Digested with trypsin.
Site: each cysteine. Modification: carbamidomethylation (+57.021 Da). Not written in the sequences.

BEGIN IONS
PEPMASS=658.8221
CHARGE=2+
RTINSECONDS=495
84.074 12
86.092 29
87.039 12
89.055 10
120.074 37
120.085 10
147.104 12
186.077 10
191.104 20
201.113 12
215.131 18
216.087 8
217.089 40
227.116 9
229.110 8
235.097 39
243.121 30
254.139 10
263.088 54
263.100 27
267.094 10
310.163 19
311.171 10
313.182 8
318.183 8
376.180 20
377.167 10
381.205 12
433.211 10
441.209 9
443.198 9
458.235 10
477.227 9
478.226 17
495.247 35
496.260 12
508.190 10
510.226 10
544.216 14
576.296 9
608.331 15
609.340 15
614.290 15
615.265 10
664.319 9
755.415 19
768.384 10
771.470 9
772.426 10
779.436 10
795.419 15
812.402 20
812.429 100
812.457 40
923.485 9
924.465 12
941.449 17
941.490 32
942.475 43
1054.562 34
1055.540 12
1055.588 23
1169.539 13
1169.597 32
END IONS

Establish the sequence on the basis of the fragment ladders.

Given a precursor m/z of 658.8221 and a charge of 2+, the neutral mass equals 1315.630 Da.

Start at 19.018 (water plus a proton) and follow the y series from the C-terminus:
y(n) 495.247: +476.229 = an unassigned stretch
y(n) 608.331: +113.084 = L/I
y(n) 755.415: +147.084 = F
y(n) 812.429: +57.014 = G
y(n) 941.490: +129.061 = E
y(n) 1054.562: +113.072 = L/I
y(n) 1169.597: +115.035 = D
Mass difference, last y ion to MH+: 147.04 = F

b series, read from the N-terminus, beginning at a proton (1.007):
b2 263.100: +262.093 = a mass that would fit D + F, or M + M
b3 376.180: +113.080 = L/I

Reading, N- to C-terminus: FDLEGFL<gap 476.229> (unresolved stretches are given as masses). Any L could be I.

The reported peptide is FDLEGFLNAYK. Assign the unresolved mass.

476.229 Da is NAYK, whose residues add up to 476.238.
Total: 1315.645 Da calculated, 1315.630 Da from the precursor.

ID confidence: 0.99
Peak identities: 495.247 [y4]; 608.331 [y5]; 755.415 [y6]; 812.429 [y7]; 941.490 [y8]; 1054.562 [y9]; 1169.597 [y10]; 263.100 [b2]; 376.180 [b3]; 478.226 [y4-NH3]; 795.419 [y7-NH3]; 576.296 [y10-H2O²⁺]; 318.183 [int. GFL]